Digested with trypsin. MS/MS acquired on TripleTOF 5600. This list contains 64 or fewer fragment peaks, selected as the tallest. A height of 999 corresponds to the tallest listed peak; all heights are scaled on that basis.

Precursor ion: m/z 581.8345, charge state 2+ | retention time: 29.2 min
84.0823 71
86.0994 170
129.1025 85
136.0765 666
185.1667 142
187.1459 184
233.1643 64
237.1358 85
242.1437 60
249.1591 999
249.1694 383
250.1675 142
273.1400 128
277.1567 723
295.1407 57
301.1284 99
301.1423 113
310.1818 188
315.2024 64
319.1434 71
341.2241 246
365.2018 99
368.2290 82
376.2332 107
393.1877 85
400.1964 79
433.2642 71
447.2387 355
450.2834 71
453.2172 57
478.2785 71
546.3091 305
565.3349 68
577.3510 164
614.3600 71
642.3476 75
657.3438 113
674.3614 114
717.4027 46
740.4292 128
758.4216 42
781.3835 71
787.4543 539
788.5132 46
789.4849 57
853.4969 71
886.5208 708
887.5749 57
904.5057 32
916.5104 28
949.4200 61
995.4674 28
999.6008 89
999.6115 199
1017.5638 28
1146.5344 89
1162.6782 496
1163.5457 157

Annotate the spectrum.
310.18 y2 +YK, 447.24 y3 +H, 546.31 y4 +V, 674.36 y5 +Q, 787.45 y6 +L, 886.52 y7 +V, 999.60 y8 +L, 277.16 b2 +YL, 376.23 b3 +V, 853.50 b7, 129.10 y1-H2O, 657.34 y5-NH3, 249.16 a2, 1162.68 precursor, 237.14 VH internal, 478.28 LQVH internal, 84.08 K-NH3 immonium, 86.10 L/I immonium, 136.08 Y immonium

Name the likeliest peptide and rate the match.
YLVLQVHYK
Probability: 99%